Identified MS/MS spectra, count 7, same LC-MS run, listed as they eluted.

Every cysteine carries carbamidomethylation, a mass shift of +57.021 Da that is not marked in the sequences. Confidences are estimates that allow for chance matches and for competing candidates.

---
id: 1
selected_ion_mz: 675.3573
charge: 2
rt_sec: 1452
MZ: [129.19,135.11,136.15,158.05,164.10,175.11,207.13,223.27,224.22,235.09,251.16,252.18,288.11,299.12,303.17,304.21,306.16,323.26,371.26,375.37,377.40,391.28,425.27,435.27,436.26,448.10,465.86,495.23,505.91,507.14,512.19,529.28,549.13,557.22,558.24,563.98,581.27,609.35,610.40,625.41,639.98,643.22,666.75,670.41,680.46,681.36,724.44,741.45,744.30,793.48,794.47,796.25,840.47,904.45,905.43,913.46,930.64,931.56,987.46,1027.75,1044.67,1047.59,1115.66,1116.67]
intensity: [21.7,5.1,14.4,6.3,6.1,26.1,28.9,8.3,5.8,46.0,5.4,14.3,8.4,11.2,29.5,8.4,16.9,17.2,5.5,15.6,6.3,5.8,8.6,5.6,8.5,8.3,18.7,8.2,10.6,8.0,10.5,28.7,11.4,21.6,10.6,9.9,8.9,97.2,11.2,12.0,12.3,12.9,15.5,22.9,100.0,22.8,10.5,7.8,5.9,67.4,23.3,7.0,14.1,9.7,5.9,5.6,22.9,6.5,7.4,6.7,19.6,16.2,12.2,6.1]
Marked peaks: y1 at 175.11, y3 at 375.37, y4 at 512.19, y5 at 609.35, y6 at 680.46, y7 at 793.48, y8 at 930.64, y8 2+ at 465.86, y9 at 1044.67, y10 at 1115.66, y11 2+ at 639.98, b2 at 235.09, b3 at 306.16, b5 at 557.22, b6 at 670.41, b7 at 741.45, b7 2+ at 371.26, y1-NH3 at 158.05, y8-NH3 at 913.46, b3-H2O at 288.11, b7-NH3 at 724.44, a2 at 207.13, a5 at 529.28, imm. Y at 136.15, b5 isotope at 558.24, y5 isotope at 610.40, y6 isotope at 681.36, y7 isotope at 794.47, y8 isotope at 931.56, y10 isotope at 1116.67
Putative peptide: AYANHLAPHSIR
Match confidence: 0.99
Runners-up: nothing close

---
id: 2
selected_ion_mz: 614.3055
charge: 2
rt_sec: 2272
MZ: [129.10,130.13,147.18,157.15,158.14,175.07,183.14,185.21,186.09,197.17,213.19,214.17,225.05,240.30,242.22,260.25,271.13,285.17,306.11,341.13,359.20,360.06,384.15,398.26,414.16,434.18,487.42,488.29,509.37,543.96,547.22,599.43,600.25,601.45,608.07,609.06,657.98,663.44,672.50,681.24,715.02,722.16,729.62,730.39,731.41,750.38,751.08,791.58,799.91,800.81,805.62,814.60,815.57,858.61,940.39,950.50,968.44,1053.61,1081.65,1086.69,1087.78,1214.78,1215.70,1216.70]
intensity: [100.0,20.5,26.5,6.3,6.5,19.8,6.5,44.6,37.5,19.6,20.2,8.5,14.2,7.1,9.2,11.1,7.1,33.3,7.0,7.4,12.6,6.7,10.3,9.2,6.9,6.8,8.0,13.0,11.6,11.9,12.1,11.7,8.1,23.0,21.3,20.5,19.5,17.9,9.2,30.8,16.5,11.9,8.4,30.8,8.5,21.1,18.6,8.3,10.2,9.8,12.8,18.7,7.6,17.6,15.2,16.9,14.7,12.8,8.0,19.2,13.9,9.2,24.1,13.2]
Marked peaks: y1 at 147.18, y2 at 260.25, y4 at 434.18, y5 at 547.22, y8 at 940.39, b5 at 681.24, b5 2+ at 341.13, b8 at 968.44, b9 at 1081.65, y1-H2O at 129.10, y2-H2O at 242.22, b2-NH3 at 271.13, b8-H2O at 950.50
Putative peptide: MRDYDLSSLK
Match confidence: 0.90
Runners-up: nothing close

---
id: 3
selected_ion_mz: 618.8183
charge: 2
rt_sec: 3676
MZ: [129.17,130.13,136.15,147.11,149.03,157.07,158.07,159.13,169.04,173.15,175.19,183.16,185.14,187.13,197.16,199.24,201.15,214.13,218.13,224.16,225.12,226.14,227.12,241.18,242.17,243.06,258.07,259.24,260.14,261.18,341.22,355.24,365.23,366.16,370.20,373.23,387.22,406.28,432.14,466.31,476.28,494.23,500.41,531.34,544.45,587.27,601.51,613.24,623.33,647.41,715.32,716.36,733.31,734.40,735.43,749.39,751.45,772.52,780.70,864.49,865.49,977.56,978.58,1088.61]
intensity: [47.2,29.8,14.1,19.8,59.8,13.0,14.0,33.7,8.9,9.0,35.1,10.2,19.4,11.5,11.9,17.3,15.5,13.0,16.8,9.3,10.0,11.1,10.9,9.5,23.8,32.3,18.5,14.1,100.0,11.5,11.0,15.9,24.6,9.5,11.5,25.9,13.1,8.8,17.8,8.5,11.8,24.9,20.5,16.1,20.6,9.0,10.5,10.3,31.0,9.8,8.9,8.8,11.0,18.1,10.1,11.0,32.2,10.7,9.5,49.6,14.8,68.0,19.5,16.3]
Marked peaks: y1 at 147.11, y2 at 218.13, y3 at 365.23, y4 at 494.23, y5 at 623.33, y6 at 751.45, y7 at 864.49, y8 at 977.56, b2 at 260.14, b3 at 373.23, y1-H2O at 129.17, y2-NH3 at 201.15, y4-H2O at 476.28, y6-NH3 at 734.40, y9-NH3 at 1088.61, b2-H2O at 242.17, b2-NH3 at 243.06, b3-H2O at 355.24, y6-NH3 isotope at 735.43, y7 isotope at 865.49, y8 isotope at 978.58
Putative peptide: MQLLQEEFAK
Match confidence: 0.99
Runners-up: nothing close

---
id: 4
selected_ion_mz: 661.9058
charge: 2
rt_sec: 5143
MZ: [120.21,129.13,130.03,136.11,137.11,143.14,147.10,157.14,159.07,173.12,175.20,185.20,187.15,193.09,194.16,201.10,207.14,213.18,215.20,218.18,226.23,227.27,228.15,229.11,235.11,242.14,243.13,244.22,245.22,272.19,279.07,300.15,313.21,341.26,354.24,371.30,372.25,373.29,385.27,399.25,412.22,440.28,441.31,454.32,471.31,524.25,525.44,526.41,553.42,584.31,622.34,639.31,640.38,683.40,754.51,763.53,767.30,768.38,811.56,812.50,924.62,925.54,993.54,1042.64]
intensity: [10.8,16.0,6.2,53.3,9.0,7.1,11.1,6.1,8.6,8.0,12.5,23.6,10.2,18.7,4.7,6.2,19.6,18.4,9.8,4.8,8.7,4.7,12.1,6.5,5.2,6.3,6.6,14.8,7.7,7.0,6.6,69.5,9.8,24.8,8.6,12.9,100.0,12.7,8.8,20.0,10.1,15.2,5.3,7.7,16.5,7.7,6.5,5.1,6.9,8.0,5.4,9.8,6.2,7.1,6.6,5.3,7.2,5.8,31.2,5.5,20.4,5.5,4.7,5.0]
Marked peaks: y1 at 147.10, y2 at 218.18, y4 at 372.25, y5 at 471.31, y6 at 584.31, y7 at 683.40, y8 at 754.51, y9 at 811.56, y10 at 924.62, b2 at 187.15, b3 at 300.15, b4 at 399.25, b7 at 640.38, y1-H2O at 129.13, y2-NH3 at 201.10, y4-H2O at 354.24, y5-NH3 at 454.32, b7-H2O at 622.34, a2 at 159.07, a3 at 272.19, a4 at 371.30, y4 isotope at 373.29, y9 isotope at 812.50, y10 isotope at 925.54
Putative peptide: ADLVIGAVLVPGAK
Match confidence: 0.99
Runners-up: nothing close

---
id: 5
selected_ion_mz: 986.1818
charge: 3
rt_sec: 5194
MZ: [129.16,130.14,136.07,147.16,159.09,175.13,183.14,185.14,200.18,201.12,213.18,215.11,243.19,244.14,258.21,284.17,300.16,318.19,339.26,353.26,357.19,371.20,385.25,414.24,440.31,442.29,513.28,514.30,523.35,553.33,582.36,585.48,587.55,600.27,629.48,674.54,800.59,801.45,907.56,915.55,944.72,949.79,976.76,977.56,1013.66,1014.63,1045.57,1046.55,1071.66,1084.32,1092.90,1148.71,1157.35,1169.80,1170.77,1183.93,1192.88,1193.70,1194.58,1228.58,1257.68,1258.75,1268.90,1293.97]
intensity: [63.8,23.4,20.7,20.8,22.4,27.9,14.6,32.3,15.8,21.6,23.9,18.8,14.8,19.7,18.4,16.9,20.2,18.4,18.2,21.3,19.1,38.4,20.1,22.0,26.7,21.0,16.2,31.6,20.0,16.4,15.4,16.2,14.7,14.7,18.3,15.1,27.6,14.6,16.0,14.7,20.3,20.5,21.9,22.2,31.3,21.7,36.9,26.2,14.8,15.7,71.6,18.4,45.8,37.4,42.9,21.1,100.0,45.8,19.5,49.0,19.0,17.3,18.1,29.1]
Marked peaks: y1 at 175.13, y4 2+ at 244.14, y7 at 800.59, y8 at 915.55, y9 at 1014.63, y10 at 1071.66, y11 at 1170.77, y17 2+ at 949.79, y18 2+ at 1013.66, y20 2+ at 1092.90, y21 2+ at 1157.35, y22 2+ at 1192.88, y23 2+ at 1228.58, y24 2+ at 1293.97, b2 at 243.19, b3 at 371.20, b3-H2O at 353.26, a2 at 215.11, y7 isotope at 801.45
Putative peptide: LEQMAAEGTQFRPNVNVGVDITVAQLR
Match confidence: 0.99
Runners-up: nothing close

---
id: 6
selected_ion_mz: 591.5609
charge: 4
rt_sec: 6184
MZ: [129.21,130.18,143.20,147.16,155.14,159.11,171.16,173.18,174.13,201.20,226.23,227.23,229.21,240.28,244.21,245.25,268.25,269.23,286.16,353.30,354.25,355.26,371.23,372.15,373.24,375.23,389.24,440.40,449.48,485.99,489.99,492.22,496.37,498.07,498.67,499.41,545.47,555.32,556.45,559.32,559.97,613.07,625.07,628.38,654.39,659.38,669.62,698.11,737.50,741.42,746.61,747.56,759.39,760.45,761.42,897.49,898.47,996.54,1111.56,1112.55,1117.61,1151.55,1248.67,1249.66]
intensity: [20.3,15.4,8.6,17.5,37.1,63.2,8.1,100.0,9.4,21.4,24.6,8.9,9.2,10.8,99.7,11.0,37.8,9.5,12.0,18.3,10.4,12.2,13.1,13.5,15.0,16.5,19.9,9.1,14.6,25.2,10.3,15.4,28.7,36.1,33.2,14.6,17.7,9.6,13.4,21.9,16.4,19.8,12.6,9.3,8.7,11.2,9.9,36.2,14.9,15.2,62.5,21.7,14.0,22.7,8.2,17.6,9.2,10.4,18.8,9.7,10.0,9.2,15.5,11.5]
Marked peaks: y1 at 147.16, y2 at 244.21, y3 at 375.23, y5 at 659.38, y6 at 760.45, y7 at 897.49, y7 2+ at 449.48, y8 at 996.54, y9 at 1111.56, y9 2+ at 556.45, y10 2+ at 613.07, y11 2+ at 669.62, y12 2+ at 698.11, y13 2+ at 746.61, y13 3+ at 498.07, b2 at 201.20, b7 at 759.39, y2-H2O at 226.23, b7-H2O at 741.42, a2 at 173.18, imm. W at 159.11, y6 isotope at 761.42, y7 isotope at 898.47, y9 isotope at 1112.55
Putative peptide: SIWSDLGLPGLIDVHTHFMPK
Match confidence: 0.99
Runners-up: nothing close

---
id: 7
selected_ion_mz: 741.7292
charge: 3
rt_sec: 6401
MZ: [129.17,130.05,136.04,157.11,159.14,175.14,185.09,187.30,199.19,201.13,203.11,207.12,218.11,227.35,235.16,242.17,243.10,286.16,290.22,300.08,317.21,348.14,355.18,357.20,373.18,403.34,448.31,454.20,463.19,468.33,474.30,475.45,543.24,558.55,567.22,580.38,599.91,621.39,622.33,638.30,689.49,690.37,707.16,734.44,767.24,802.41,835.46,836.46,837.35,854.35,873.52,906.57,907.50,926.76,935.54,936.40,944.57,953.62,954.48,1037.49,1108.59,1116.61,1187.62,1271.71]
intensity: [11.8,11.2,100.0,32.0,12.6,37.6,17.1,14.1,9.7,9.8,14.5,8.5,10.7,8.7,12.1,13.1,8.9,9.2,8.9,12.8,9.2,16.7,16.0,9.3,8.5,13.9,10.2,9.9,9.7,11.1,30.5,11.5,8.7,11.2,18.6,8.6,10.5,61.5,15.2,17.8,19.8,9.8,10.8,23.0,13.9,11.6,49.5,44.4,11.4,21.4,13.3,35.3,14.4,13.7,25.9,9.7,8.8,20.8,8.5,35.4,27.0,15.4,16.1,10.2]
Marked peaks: y2 at 218.11, y3 at 317.21, y3 2+ at 159.14, y4 at 448.31, y6 at 689.49, y7 at 802.41, y8 at 873.52, y9 at 944.57, b2 at 185.09, b3 at 348.14, y2-NH3 at 201.13, y3-NH3 at 300.08, a2 at 157.11, imm. Y at 136.04, y6 isotope at 690.37
Putative peptide: IAYLGPEGTFTEAALLQMVAK
Match confidence: 0.90
Runners-up: nothing close

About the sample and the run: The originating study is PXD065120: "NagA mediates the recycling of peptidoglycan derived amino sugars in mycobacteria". Material from Mycolicibacterium smegmatis was analysed. Proteins were subjected to digestion with trypsin. Tandem mass spectra were obtained on Orbitrap Fusion. MS2 resolution: low (0.5 m/z tolerance).